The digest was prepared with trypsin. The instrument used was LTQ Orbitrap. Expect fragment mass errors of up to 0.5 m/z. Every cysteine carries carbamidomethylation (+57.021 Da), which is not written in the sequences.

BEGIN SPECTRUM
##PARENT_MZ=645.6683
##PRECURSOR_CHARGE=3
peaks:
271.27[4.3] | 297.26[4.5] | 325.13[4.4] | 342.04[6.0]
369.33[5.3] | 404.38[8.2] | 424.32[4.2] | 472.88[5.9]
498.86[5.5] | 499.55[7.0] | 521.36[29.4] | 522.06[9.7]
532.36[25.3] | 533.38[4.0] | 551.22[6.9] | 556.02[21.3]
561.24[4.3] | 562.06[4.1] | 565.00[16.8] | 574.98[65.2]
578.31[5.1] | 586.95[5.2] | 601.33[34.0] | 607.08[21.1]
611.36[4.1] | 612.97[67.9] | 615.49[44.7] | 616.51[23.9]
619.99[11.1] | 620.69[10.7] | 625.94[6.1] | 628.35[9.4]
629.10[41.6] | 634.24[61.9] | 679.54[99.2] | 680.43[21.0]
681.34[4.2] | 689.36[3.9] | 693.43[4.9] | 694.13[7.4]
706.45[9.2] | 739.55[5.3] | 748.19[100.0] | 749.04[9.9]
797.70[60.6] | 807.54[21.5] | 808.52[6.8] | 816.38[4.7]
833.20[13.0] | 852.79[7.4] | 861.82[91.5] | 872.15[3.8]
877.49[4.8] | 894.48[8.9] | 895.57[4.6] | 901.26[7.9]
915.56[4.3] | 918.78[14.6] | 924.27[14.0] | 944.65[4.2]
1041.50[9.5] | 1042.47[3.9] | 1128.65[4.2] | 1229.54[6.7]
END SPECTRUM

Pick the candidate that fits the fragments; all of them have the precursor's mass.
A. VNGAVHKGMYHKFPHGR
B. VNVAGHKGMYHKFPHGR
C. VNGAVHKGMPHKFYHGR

The answer is VNGAVHKGMPHKFYHGR, option C. How many b and y ions does each candidate match? 19 for A, 15 for B and 26 for C.

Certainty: confident
Fragment ions: 271.27 = b3; 369.33 = y3; 404.38 = y6(2+); 424.32 = b5-NH3; 472.88 = y7(2+); 521.36 = y8(2+); 532.36 = y4; 533.38 = y4 M+1; 556.02 = b11-H2O(2+) or y14(3+); 565.00 = b11(2+); 574.98 = y15(3+); 578.31 = b6; 586.95 = y9(2+); 612.97 = y16(3+); 615.49 = y10(2+); 619.99 = b12-H2O(2+); 629.10 = b12(2+); 679.54 = y5 or y11(2+); 689.36 = b7-NH3; 706.45 = b7; 748.19 = y12(2+); 797.70 = y13(2+); 807.54 = y6; 808.52 = y6 M+1; 833.20 = y14(2+); 861.82 = y15(2+); 877.49 = b9-NH3; 894.48 = b9; 895.57 = b9 M+1; 918.78 = y16(2+); 944.65 = y7; 1041.50 = y8; 1042.47 = y8 M+1; 1128.65 = b11; 1229.54 = y10